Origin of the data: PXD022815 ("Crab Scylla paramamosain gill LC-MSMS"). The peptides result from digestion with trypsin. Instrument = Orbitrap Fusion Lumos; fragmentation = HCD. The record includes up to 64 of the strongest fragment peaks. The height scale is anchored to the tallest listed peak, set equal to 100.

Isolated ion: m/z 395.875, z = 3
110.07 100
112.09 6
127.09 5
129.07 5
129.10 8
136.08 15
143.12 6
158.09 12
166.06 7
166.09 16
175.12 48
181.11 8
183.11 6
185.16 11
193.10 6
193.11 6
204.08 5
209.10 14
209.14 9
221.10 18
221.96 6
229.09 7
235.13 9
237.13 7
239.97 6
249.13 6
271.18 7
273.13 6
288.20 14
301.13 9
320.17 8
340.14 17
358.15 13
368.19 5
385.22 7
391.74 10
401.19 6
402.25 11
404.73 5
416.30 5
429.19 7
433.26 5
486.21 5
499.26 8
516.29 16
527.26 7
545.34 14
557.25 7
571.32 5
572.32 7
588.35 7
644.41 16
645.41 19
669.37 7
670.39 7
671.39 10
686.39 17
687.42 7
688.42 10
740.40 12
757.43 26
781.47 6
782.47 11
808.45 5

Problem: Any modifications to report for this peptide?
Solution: No reportable modification.

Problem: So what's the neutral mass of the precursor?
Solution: 1184.603 Da = 3 × (m/z − 1.00728).

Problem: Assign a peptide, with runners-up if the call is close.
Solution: AGYHAGINNLR
Posterior probability: 99%

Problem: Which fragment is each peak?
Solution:
m/z 110.07: Imm-H
m/z 112.09: Imm-R-NH3
m/z 129.07: b2
m/z 136.08: Imm-Y
m/z 158.09: y1-NH3
m/z 175.12: y1
m/z 181.11: int. HA-CO
m/z 209.10: int. HA
m/z 229.09: int. NN
m/z 271.18: y2-NH3
m/z 273.13: int. YH-CO
m/z 288.20: y2
m/z 301.13: int. YH
m/z 358.15: int. GYH
m/z 385.22: y3-NH3
m/z 401.19: a4
m/z 402.25: y3
m/z 429.19: b4
m/z 499.26: y4-NH3
m/z 516.29: y4
m/z 557.25: b6
m/z 669.37: y6-NH3
m/z 686.39: y6
m/z 740.40: y7-NH3
m/z 757.43: y7

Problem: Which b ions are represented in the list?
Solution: b2, b4 and b6.

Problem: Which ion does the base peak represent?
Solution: The ion at m/z 110.07 is Imm-H, corresponding to the immonium ion of histidine.